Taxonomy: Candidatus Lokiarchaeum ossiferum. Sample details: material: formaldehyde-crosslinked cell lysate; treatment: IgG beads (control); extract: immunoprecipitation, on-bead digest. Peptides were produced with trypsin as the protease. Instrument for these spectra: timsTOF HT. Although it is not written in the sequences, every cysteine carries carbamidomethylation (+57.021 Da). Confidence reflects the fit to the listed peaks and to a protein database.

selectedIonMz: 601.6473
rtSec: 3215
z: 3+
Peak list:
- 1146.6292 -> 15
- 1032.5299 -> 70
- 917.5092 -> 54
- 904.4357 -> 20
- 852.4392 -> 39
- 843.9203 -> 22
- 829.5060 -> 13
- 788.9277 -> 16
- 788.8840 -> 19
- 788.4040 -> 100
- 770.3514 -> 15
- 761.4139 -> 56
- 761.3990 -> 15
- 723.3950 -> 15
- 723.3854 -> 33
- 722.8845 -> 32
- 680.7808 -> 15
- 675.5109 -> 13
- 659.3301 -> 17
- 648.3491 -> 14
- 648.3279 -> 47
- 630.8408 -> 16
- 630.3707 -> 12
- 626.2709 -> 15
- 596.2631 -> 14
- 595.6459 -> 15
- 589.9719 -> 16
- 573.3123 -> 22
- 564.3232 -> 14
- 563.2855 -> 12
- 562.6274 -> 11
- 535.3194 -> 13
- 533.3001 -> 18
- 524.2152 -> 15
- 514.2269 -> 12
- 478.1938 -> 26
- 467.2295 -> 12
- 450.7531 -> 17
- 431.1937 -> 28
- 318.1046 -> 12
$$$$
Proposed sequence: VQMGEILDGVIDETRK 0.99
Modified residues: none
Calculated monoisotopic mass: 1801.9244 Da
Precursor mass error: -2.4 ppm
Backbone bonds with an ion: 9 of 15
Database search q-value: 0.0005
Organism: Candidatus Lokiarchaeum
Order taken from the database: G4-I6, G9-V10, E13-K16
Identified fragments: {"431.1937": "int(MGEI)", "533.3001": "y4", "573.3123": "y10++", "595.6459": "precursor-H2O+++", "648.3279": "y5", "722.8845": "y13++", "723.3854": "y13++ M+1", "761.4139": "y6", "788.4040": "y14++", "843.9203": "y15-NH3++", "852.4392": "y15++", "917.5092": "y8", "1032.5299": "y9"}